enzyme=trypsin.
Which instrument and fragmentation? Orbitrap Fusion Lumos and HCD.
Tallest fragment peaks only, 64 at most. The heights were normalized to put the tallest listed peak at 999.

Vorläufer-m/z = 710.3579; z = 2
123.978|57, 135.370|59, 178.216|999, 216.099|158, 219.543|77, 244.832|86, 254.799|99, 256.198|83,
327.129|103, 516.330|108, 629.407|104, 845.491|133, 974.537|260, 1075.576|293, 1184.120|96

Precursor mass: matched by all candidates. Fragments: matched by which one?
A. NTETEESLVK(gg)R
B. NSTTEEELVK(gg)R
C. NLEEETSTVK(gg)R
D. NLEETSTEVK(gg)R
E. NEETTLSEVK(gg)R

Answer: A

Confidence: 99%
Peak assignments: 216.099 -> b2+ | 327.129 -> b3-H2O+ | 516.330 -> y3+ | 629.407 -> y4+ | 845.491 -> y6+ | 974.537 -> y7+ | 1075.576 -> y8+